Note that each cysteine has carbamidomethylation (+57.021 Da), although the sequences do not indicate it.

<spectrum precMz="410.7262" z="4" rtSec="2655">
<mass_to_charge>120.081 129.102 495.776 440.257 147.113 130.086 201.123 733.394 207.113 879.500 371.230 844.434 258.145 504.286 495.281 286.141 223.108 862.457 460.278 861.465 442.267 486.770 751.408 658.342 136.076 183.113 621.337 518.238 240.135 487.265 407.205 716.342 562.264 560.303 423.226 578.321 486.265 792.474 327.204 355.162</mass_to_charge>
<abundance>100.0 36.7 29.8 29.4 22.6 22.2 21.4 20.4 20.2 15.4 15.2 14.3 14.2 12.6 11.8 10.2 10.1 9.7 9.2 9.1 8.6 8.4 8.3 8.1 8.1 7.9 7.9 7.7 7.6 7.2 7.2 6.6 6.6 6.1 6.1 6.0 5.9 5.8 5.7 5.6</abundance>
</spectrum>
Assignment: IGN[Deamidated]LSFQSYRPTKK
How sure: fairly high
Calculated monoisotopic mass: 1638.8730 Da | Backbone bonds with an ion: 6 of 13 | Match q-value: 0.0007 | From protein: Cytochrome f (petA, P00155) | Precursor neutral mass: 1638.876 Da | Stretches of unproven order: I1-N3, S5-F6, Y9-K13
Peak identities:
F immonium: 120.081
y1-18: 129.102
y8-17(2+): 495.776
y7(2+): 440.257
y1: 147.113
y1-17: 130.086
internal LS: 201.123
y7: 879.500
a3: 258.145
y8(2+): 504.286
y8-18(2+): 495.281
b3: 286.141
Y immonium: 136.076
internal LS-18: 183.113
y10(2+): 621.337
internal SYR: 407.205
y6: 792.474
internal PTK: 327.204

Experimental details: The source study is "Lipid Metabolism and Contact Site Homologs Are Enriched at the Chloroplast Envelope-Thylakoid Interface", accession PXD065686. Sample: Lathyrus oleraceus. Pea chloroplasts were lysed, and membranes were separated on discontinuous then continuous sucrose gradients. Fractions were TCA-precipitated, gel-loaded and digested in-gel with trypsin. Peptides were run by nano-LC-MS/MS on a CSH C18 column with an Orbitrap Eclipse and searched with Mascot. Sample details: material: chloroplast membrane fraction; extract: sucrose gradient membrane fraction, in-gel tryptic digest. Proteolysis was carried out with trypsin. Recorded on Orbitrap Eclipse.